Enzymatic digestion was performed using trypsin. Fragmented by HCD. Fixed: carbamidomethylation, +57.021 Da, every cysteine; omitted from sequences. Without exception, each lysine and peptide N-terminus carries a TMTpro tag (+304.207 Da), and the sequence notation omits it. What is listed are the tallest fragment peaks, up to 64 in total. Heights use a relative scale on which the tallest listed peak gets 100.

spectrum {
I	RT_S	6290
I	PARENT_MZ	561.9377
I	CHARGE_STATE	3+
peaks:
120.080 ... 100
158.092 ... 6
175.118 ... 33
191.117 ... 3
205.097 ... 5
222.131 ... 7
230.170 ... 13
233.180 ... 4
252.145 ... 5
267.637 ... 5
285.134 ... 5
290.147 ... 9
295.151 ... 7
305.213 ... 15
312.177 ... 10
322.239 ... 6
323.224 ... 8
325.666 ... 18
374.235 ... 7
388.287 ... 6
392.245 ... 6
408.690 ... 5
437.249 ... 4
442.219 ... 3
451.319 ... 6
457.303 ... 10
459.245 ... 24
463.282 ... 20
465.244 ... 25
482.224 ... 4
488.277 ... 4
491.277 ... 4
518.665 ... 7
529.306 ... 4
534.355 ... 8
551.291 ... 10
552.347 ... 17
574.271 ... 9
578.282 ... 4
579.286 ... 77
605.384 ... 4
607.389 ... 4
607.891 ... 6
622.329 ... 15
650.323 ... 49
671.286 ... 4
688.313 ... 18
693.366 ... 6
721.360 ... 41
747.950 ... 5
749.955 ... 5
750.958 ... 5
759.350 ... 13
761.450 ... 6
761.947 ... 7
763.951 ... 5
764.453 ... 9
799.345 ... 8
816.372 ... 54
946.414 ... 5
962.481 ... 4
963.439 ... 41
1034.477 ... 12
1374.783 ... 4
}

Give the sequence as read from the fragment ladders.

Neutral precursor mass: 1682.791 Da, from m/z 561.9377 at charge 3+.

The y series is read from the C-terminus and starts from water plus a proton (19.018):
y1 175.118: +156.100 = R
y2 312.177: +137.059 = H
y3 459.245: +147.068 = F
y4 574.271: +115.026 = D
y5 688.313: +114.042 = N
y6 759.350: +71.037 = A
y7 816.372: +57.022 = G
y8 963.439: +147.067 = F
y9 1034.477: +71.038 = A
Subtract the last y ion from the whole peptide (MH+): 649.32 = a gap (residues unknown)

The b series goes from the N-terminus, and its starting value is a proton (1.007):
b1 465.244: +464.237 = C(+57.02) with the terminal +304.21
b2 579.286: +114.042 = N
b3 650.323: +71.037 = A
b4 721.360: +71.037 = A

The matching peptide is CNAAFGANDFHR; 1682.791 Da is its calculated mass.

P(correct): 99%
Fragment assignments: imm(F) = 120.08; y1-NH3 = 158.09; y1 = 175.12; internal FG = 205.10; internal FH = 285.13; internal AAF = 290.15; y2-NH3 = 295.15; cleaved tag = 305.21; y2 = 312.18; y7²⁺ = 408.69; a1 = 437.25; y3-NH3 = 442.22; y3 = 459.25; b1 = 465.24; y8²⁺ = 482.22; a2 = 551.29; y4 = 574.27; b2 = 579.29; a3 = 622.33; b3 = 650.32; y5-NH3 = 671.29; y5 = 688.31; a4 = 693.37; b4 = 721.36; y6 = 759.35; y7-NH3 = 799.35; y7 = 816.37; y8-NH3 = 946.41; y8 = 963.44; y9 = 1034.48